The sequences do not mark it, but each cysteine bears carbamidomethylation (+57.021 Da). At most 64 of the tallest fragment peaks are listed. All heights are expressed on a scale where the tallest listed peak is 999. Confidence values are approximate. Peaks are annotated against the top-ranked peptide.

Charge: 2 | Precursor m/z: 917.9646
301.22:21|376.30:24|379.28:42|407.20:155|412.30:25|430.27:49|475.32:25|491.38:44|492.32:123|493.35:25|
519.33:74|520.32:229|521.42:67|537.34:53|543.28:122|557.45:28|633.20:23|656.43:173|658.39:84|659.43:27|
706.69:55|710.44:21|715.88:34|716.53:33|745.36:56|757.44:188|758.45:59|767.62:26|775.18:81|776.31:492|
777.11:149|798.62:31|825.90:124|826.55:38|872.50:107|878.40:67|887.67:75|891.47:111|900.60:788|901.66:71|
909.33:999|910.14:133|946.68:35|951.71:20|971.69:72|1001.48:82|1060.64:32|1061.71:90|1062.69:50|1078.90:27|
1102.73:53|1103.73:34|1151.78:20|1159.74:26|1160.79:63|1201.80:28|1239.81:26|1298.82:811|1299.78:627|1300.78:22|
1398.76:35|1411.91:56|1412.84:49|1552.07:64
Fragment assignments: 557.45 [y5+], 658.39 [y6+ +T], 757.44 [y7+ +V], 872.50 [y8+ +D], 971.69 [y9+ +V], 1102.73 [y10+ +M], 1201.80 [y11+ +V], 1298.82 [y12+ +P], 1411.91 [y13+ +L], 775.18 [y14++ +H], 825.90 [y15++ +T], 537.34 [b5+], 407.20 [b4-NH3+], 519.33 [b5-H2O+], 520.32 [b5-NH3+], 716.53 [b7-NH3+], 946.68 [b9-NH3+], 1060.64 [b10-H2O+], 1061.71 [b10-NH3+], 1159.74 [b11-H2O+], 1160.79 [b11-NH3+], 1398.76 [b13-NH3+], 909.33 [p-H2O++], 521.42 [b5-NH3+ iso1], 659.43 [y6+ iso1], 758.45 [y7+ iso1], 1062.69 [b10-NH3+ iso1], 1103.73 [y10+ iso1], 1299.78 [y12+ iso1], 1412.84 [y13+ iso1]
Best match: QGTHLPVMVDVTHSTGR (99%)
Modified residues: none
Mass error: -0.5 ppm
Intensity explained: 58%
Backbone bonds with an ion: 11 of 16
Protein: DAHP synthetase-chorismate mutase (NWMN_1630, A0A0H3K927)
Taxon: Staphylococcus aureus
Measured neutral mass: 1833.915 Da
Residues the ladder does not order: Q1-G2, H13-R17

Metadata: Sample species: Staphylococcus aureus subsp. aureus str. Newman. Experimental condition: strain: Newman; material: cells; medium: chemically defined medium without methionine; treatment: methionine addition after methionine deprivation; dose: 10 mM methionine. The digestion used trypsin. Fragments were measured at unit resolution, so match them within 0.5 m/z.